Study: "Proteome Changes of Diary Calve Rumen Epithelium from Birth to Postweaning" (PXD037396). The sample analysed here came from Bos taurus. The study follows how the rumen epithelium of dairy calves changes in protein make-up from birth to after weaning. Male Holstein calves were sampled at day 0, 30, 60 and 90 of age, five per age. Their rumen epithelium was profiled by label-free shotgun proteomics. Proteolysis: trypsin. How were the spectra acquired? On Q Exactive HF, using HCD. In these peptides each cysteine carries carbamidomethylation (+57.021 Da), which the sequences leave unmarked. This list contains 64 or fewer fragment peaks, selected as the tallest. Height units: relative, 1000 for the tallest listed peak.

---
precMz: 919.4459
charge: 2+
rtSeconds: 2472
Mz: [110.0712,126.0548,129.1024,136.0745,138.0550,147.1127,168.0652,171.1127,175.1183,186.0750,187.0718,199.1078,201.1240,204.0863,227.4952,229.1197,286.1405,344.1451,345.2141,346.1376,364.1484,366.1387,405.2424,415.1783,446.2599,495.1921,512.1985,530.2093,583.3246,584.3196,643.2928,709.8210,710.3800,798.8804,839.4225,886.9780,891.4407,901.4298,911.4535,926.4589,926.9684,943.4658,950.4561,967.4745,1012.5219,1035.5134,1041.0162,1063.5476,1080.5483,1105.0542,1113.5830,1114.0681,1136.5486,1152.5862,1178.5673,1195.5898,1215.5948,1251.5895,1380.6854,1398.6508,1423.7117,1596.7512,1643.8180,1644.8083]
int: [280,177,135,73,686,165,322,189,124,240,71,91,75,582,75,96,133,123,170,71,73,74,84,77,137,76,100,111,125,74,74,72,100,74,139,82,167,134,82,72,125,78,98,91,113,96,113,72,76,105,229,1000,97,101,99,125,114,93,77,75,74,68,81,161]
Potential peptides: {"GLAPTFDTTFENAQPTK": "good, 90%"}
Mods: none
Chemical formula: C82H124N20O28
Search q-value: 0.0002
From protein: NAD-dependent protein deacylase sirtuin-6 (SIRT6, A0AAA9SJA1)
Species: Bos taurus
Observed mass: 1836.877 Da
Marked peaks: b2 171.11; y3 345.21; y1 147.11; y1-H2O 129.10; y10 1136.55; y9 1035.51; y11 1251.59; y12 1398.65; y14 2+ 798.88; y14 1596.75